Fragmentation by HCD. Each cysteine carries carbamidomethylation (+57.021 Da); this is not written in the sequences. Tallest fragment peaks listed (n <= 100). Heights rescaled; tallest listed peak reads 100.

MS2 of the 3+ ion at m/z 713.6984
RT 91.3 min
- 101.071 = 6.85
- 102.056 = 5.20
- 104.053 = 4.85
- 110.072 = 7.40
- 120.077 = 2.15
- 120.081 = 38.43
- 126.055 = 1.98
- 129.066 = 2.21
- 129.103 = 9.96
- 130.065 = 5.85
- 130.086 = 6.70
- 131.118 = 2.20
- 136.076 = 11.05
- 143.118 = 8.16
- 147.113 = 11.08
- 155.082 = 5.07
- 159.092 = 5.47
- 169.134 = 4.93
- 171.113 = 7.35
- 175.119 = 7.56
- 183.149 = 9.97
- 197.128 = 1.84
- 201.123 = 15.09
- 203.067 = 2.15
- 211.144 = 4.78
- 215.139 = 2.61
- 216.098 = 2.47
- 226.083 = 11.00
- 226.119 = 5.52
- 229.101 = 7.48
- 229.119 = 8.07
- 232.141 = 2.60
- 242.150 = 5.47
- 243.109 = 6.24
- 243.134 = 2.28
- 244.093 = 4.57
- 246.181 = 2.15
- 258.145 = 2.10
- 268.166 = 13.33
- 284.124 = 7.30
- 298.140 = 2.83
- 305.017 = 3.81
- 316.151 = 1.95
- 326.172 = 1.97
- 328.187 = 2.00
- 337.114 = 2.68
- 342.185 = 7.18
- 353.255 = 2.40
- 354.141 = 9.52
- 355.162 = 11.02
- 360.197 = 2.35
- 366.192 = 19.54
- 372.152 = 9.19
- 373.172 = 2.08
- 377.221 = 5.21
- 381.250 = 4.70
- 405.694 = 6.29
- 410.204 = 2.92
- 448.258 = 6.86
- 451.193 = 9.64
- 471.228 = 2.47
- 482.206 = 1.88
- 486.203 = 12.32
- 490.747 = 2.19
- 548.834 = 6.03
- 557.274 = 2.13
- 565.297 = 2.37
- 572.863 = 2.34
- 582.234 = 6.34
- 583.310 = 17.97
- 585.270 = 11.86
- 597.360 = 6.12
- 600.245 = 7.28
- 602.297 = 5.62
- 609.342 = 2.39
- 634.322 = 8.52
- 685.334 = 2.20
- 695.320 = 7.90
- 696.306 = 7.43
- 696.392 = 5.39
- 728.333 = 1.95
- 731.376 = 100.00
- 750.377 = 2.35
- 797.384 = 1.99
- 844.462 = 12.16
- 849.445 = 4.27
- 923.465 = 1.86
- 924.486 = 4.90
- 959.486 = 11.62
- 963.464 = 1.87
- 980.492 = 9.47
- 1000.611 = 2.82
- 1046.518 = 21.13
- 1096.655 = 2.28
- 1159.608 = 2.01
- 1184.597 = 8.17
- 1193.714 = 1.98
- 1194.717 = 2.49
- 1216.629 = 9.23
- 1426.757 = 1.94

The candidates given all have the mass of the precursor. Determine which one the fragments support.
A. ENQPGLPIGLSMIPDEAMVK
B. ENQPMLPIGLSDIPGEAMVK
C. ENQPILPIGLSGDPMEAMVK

ENQPMLPIGLSDIPGEAMVK (B). Match counts for b and y ions: 7 for A, 18 for B and 6 for C.

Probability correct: 99%
Labelled peaks:
m/z 101.071: Q immonium
m/z 102.056: a1
m/z 104.053: M immonium
m/z 129.103: y1-H2O
m/z 130.086: y1-NH3
m/z 143.118: internal IG-CO
m/z 147.113: y1
m/z 155.082: internal PG
m/z 171.113: internal IG
m/z 183.149: internal LP-CO
m/z 201.123: internal LS
m/z 203.067: internal SD
m/z 211.144: internal LP
m/z 216.098: a2
m/z 226.083: b2-H2O
m/z 226.119: internal QP
m/z 229.101: internal PM
m/z 229.119: internal DI
m/z 243.109: internal NQ
m/z 244.093: b2
m/z 246.181: y2
m/z 258.145: internal GLS
m/z 268.166: internal PIG
m/z 284.124: internal PGE
m/z 298.140: internal LSD-H2O
m/z 316.151: internal LSD
m/z 326.172: internal DIP
m/z 342.185: internal PML
m/z 354.141: b3-H2O
m/z 355.162: internal PGEA
m/z 360.197: y3-NH3
m/z 366.192: y7(2+)
m/z 372.152: b3
m/z 373.172: internal GLSD
m/z 377.221: y3
m/z 381.250: internal LPIG
m/z 448.258: y4
m/z 451.193: b4-H2O
m/z 486.203: internal PGEAM
m/z 582.234: b5-H2O
m/z 583.310: internal PIGLSD
m/z 585.270: internal PGEAMV
m/z 600.245: b5
m/z 609.342: internal PMLPIG
m/z 634.322: y6
m/z 695.320: b6-H2O
m/z 696.306: b6-NH3
m/z 731.376: y7
m/z 844.462: y8
m/z 923.465: b8
m/z 959.486: y9
m/z 963.464: b9-NH3
m/z 980.492: b9
m/z 1046.518: y10
m/z 1159.608: y11
m/z 1216.629: y12
m/z 1426.757: y14